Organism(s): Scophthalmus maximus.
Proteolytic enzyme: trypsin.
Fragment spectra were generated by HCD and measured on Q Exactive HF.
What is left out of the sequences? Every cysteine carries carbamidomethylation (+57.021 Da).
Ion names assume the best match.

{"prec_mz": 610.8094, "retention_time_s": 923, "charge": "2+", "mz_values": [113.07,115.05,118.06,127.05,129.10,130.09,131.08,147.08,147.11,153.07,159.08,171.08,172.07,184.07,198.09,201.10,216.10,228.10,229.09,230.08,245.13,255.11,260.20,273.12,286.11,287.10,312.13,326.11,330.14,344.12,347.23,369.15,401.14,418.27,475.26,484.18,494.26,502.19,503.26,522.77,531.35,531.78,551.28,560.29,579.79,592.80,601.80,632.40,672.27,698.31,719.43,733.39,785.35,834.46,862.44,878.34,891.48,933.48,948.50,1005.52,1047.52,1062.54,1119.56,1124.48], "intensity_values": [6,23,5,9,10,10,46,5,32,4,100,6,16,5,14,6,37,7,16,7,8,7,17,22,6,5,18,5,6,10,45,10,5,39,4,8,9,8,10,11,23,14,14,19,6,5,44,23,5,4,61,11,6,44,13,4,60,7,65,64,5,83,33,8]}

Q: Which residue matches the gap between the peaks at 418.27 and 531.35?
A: gap=113.08; residue=leucine or isoleucine (L/I); residue mass=113.08

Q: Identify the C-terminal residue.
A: K, that is, lysine.

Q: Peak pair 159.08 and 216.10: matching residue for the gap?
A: The match is glycine (G): gap 57.02, residue mass 57.02.

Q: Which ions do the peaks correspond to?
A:
  147.11 y1
  260.20 y2
  347.23 y3
  418.27 y4
  531.35 y5
  632.40 y6
  719.43 y7
  834.46 y8
  891.48 y9
  948.50 y10
  1005.52 y11
  503.26 y11^2
  1062.54 y12
  531.78 y12^2
  1119.56 y13
  560.29 y13^2
  159.08 b2
  216.10 b3
  273.12 b4
  330.14 b5
  502.19 b7
  129.10 y1-H2O
  130.09 y1-NH3
  494.26 y11-H2O^2
  522.77 y12-H2O^2
  551.28 y13-H2O^2
  198.09 b3-H2O
  255.11 b4-H2O
  312.13 b5-H2O
  369.15 b6-H2O
  484.18 b7-H2O
  785.35 b10-H2O
  131.08 a2
  245.13 a4
  601.80 precursor-H2O^2
  115.05 internal-GG
  172.07 internal-GGG
  229.09 internal-GGGG
  230.08 internal-GGD
  287.10 internal-GGGD

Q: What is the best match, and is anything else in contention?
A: TGGGGGDSTLASLK
Confidence: 0.99

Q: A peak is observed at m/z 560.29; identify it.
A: m/z 560.29 is y13^2: the last 13 residues (GGGGGDSTLASLK), charge 2+.